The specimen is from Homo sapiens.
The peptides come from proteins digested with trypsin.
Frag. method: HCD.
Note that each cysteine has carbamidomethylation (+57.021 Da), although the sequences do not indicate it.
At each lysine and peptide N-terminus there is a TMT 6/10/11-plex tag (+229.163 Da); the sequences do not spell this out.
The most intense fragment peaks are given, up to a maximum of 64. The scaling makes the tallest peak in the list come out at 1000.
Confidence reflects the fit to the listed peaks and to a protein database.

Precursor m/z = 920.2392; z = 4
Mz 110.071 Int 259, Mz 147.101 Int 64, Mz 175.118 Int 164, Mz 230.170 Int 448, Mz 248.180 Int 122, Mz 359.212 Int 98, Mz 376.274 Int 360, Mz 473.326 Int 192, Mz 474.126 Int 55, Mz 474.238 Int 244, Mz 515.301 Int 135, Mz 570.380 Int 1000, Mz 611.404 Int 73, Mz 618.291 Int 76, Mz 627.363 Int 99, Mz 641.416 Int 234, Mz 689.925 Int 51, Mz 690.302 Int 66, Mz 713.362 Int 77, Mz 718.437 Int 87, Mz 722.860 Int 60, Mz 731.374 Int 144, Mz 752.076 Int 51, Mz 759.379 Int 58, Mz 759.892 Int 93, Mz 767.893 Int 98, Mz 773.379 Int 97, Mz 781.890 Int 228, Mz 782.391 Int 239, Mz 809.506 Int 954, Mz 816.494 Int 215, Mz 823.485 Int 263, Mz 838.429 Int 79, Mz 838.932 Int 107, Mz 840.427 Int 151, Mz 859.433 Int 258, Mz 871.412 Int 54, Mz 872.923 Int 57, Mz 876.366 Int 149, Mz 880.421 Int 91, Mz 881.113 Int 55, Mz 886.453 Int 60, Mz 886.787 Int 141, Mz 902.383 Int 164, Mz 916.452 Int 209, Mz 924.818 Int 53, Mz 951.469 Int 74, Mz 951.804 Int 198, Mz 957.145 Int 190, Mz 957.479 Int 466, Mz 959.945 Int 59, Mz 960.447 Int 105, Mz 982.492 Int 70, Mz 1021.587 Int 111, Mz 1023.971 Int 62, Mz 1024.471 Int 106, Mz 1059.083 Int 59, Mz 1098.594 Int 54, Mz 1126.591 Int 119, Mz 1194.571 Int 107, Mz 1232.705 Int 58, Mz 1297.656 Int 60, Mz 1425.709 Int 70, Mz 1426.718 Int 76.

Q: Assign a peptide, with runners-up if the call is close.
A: EDGSLQGPIGNQHIY(ph)QPVGKPDPAAPPK, almost certain

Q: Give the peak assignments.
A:
* 570.38 = y3
* 809.51 = y6
* 957.48 = b22³⁺ 13C
* 230.17 = cleaved tag
* 376.27 = y1
* 823.49 = internal PVGKPD
* 110.07 = imm H
* 859.43 = b6
* 474.24 = b2
* 782.39 = b13²⁺ 13C
* 641.42 = y4
* 781.89 = b13²⁺
* 816.49 = y12²⁺
* 916.45 = b7
* 473.33 = y2
* 957.15 = b22³⁺
* 731.37 = b5
* 886.79 = b20³⁺ 13C
* 1126.59 = b9
* 1021.59 = y8
* 838.93 = b14²⁺ 13C
* 1024.47 = b16²⁺ 13C
* 960.45 = b15²⁺ 13C
* 627.36 = internal GKPD
* 359.21 = b1
* 773.38 = b13-NH3²⁺
* 718.44 = y10²⁺
* 838.43 = b14²⁺
* 713.36 = b5-H2O
* 1426.72 = b12 13C
* 618.29 = b4
* 611.40 = internal PVGK
* 1425.71 = b12
* 1023.97 = b16²⁺
* 1297.66 = b11
* 886.45 = b20³⁺
* 959.95 = b15²⁺
* 1098.59 = a9
* 689.93 = y9²⁺

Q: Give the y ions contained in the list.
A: y1, y2, y3, y4, y6, y8, y9, y10 and y12.

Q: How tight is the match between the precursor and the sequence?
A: Referenced to the computed m/z of 920.2379, the error is +1.5 ppm.

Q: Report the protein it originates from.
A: Focal adhesion kinase 1 (PTK2, Q05397), residues 847 to 874.